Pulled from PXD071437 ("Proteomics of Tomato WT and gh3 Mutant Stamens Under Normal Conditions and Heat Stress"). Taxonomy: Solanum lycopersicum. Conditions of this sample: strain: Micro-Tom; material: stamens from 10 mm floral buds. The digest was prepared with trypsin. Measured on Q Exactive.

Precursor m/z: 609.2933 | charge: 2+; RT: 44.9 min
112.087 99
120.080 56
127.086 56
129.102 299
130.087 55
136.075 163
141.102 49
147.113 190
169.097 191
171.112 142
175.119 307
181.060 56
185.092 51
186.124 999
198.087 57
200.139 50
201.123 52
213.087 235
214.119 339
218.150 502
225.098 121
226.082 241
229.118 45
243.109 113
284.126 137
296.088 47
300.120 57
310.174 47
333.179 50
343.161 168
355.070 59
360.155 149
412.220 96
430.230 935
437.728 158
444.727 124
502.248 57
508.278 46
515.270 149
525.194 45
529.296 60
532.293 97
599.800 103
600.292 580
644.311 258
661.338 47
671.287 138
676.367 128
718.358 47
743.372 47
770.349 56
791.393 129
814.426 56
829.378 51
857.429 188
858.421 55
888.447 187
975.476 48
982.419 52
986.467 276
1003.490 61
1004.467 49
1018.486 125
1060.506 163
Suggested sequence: QNSPDFVPDAK
How sure: 99%
Also possible: n/a
Elemental formula: C53H80N14O19 | Theoretical neutral mass: 1216.5724 Da | Bond coverage: 9 of 10 | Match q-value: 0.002 | From protein: PII-like protein (GLB1, Q6T2D2) | Location: 60-70 | Taxon: Solanum lycopersicum | Neutral mass: 1216.572 Da | Cleavage: one end was not made by the enzyme | Residues the ladder does not order: Q1-N2
Fragment assignments: [(120.080, "F immonium"), (129.102, "y1-H2O"), (130.087, "y1-NH3"), (147.113, "y1"), (185.092, "int. SP"), (200.139, "y2-H2O"), (201.123, "y2-NH3"), (213.087, "int. PD"), (218.150, "y2"), (225.098, "b2-H2O"), (226.082, "b2-NH3"), (243.109, "b2"), (284.126, "int. PDA"), (300.120, "int. SPD"), (333.179, "y3"), (360.155, "int. PDF"), (412.220, "y4-H2O"), (430.230, "y4"), (444.727, "y8^2"), (525.194, "b5-NH3"), (529.296, "y5"), (600.292, "parent-H2O^2"), (676.367, "y6"), (770.349, "b7-H2O"), (791.393, "y7"), (888.447, "y8"), (975.476, "y9"), (982.419, "b9-H2O")]